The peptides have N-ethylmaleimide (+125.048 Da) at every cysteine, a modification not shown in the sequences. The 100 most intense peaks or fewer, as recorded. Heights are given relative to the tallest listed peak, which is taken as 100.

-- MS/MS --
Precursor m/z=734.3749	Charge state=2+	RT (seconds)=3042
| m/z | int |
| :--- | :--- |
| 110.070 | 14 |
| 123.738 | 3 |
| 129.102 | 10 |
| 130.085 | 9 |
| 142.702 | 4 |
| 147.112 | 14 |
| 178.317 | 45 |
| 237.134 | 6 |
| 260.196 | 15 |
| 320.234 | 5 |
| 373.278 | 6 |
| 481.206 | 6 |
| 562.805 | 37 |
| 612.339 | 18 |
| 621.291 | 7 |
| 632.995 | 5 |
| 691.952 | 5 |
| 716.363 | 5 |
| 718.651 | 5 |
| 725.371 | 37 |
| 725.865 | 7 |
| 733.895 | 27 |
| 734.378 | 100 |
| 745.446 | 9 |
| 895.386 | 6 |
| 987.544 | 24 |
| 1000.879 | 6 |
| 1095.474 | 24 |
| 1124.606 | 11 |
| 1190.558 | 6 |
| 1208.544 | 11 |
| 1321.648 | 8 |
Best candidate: EDVHNQTAAEILK
Probability: 99%
Runners-up: none
Mods: none; Elemental formula: C62H102N18O23; Calculated mass: 1466.7365 Da; Peptide ends: one end was not made by the enzyme
Peaks accounted for: 147.11 (y(1) +K), 260.20 (y(2) +L), 373.28 (y(3) +I), 745.45 (y(7)), 987.54 (y(9) +NQ), 1124.61 (y(10) +H), 562.81 (y(10)++), 612.34 (y(11)++ +V), 481.21 (b(4)), 895.39 (b(8)), 1095.47 (b(10) +AE), 1208.54 (b(11) +I), 1321.65 (b(12) +L), 129.10 (y(1)-H2O), 130.09 (y(1)-NH3), 1190.56 (b(11)-H2O), 725.37 (prec-H2O++), 734.38 (prec++), 237.13 (int VH), 110.07 (immonium H)

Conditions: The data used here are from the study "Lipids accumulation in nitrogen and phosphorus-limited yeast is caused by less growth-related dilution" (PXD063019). The study's record names Yarrowia lipolytica and Rhodotorula toruloides. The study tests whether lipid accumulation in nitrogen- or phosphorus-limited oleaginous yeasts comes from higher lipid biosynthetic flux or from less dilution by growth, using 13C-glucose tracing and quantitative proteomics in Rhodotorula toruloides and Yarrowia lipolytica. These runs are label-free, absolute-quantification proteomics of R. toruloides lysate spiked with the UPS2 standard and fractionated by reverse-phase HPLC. Conditions of this sample: strain: IFO0880; material: cells; method: label-free data-dependent acquisition, Orbitrap Fusion Lumos. Cleaved with trypsin. Fragmented by HCD.